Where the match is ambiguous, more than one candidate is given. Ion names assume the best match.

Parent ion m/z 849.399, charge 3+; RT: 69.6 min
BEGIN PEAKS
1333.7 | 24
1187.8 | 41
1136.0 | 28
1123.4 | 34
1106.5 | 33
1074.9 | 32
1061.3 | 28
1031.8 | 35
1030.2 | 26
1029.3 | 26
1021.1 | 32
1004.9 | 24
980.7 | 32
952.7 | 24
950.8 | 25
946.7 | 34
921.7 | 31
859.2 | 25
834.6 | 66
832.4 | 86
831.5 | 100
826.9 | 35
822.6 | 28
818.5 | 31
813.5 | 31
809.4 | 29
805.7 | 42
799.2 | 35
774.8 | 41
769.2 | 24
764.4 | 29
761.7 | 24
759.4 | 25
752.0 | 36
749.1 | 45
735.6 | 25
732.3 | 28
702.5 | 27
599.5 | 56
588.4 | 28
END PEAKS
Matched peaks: 588.4 [y5]; 735.6 [y6]; 921.7 [y8]; 1061.3 [b11]; 1333.7 [b14]; 732.3 [b15^2]; 813.5 [b16^2]; 1029.3 [b20^2]
Rank 1: NPVMVASGTFGSGQEYGEFVDLNK
Reliability: 90%
PTMs: none | Explained intensity: 16% | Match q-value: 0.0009 | From protein: Dihydroorotate dehydrogenase (pyrD, A0A1M6B591)

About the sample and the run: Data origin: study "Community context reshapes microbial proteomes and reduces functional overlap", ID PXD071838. Seven gut bacterial species were grown in YCFA medium with wheat straw fiber or fructose as single cultures, pairwise cultures and four-member consortia to test how community partners reshape each species' proteome. Cell pellets and culture supernatants were profiled by GeLC-MS/MS or fractionated shotgun proteomics. Proteolysis: trypsin. Fragmentation was done with CID. Fragments were measured at unit resolution, so match them within 0.5 m/z.